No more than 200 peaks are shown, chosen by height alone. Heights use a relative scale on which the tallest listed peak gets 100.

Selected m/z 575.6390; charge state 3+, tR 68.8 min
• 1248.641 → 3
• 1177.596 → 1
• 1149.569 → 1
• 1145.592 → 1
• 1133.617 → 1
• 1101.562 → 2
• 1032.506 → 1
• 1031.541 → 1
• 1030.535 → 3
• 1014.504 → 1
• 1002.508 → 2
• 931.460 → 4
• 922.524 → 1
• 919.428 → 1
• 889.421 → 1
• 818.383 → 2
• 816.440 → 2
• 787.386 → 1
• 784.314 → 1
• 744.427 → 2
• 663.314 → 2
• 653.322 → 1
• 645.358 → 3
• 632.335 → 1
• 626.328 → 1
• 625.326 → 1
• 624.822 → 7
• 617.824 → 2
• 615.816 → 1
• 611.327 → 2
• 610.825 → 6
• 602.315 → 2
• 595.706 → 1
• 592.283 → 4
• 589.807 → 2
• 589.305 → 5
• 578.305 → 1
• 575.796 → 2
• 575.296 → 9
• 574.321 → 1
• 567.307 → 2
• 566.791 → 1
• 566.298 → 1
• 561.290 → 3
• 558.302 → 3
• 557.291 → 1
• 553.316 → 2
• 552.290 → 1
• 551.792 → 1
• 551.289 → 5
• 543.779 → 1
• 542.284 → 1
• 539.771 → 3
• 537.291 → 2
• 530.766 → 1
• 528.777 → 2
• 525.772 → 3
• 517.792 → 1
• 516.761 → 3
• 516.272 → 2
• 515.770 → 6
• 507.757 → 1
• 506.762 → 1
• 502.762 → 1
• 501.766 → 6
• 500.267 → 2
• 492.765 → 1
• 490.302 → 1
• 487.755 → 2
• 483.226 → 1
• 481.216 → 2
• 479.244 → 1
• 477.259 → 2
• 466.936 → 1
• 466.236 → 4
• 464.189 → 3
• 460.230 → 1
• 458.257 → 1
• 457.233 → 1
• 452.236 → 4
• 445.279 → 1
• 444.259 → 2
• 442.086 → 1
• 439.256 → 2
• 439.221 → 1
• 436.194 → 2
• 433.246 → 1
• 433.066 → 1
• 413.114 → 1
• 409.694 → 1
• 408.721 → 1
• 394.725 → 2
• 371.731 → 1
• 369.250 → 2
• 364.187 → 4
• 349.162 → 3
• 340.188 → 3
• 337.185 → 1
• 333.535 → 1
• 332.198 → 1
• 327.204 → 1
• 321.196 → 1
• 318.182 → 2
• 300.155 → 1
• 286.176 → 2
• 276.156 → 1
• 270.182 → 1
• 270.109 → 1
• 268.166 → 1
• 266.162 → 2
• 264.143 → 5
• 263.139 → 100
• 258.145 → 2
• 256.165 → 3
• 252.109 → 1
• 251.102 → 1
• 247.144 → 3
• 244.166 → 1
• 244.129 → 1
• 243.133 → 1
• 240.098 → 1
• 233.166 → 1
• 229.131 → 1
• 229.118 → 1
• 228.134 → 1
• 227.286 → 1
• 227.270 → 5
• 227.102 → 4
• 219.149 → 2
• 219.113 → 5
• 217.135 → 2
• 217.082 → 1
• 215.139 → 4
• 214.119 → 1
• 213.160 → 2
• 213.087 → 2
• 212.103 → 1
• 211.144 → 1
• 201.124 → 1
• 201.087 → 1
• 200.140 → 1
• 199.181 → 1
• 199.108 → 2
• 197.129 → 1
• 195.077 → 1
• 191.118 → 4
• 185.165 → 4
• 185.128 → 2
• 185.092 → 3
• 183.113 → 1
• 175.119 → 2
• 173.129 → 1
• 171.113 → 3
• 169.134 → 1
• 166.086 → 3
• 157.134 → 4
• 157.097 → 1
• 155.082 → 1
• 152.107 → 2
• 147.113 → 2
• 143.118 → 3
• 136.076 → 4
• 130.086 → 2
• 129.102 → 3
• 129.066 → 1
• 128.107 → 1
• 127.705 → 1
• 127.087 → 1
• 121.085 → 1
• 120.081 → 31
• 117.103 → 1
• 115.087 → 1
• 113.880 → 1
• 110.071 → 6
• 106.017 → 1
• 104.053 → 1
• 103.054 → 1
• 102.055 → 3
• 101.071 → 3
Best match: DPNHKPELVFALTPF [near certain, 99%]
Modified residues: none
Formula: C82H121N19O22
Matched intensity: 58%
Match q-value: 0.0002
Precursor neutral mass: 1723.895 Da
Order not shown by the fragments: D1-P2, N3-H4, P6-E7
Identified fragments: immonium E 102.06 | immonium H 110.07 | immonium F 120.08 | immonium F+i 121.09 | internal AL-28 157.13 | y1 166.09 | internal TP-28 171.11 | a2 185.09 | internal AL 185.13 | internal LV-28 185.17 | internal FA-28 191.12 | b2-18 195.08 | internal LT-18 197.13 | internal TP 199.11 | internal PN 212.10 | b2 213.09 | internal LV 213.16 | internal LT 215.14 | internal FA 219.11 | internal VF-28 219.15 | internal PE 227.10 | internal EL 243.13 | internal VF 247.14 | internal NH 252.11 | y2 263.14 | y2+i 264.14 | internal HK 266.16 | internal ALT-18 268.17 | internal ALT 286.18 | internal VFA 318.18 | internal FAL 332.20 | internal PEL 340.19 | internal PNH 349.16 | y3 364.19 | b7(2+) 409.69 | internal FALT 433.25 | a4 436.19 | internal PELV 439.26 | b8-18(2+) 457.23 | b4 464.19 | b8(2+) 466.24 | internal PNHK 477.26 | b9-18(2+) 506.76 | b9(2+) 515.77 | b9(2+)+i 516.27 | b10(2+) 589.31 | b10(2+)+i 589.81 | b5 592.28 | b11-18(2+) 615.82 | b11(2+) 624.82 | b11(2+)+i 625.33 | b7 818.38 | b8 931.46 | b9 1030.54 | b9+i 1031.54 | y10 1133.62 | b10 1177.60 | b11 1248.64

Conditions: Proteolysis was carried out with trypsin. For these spectra the fragmentation method was HCD.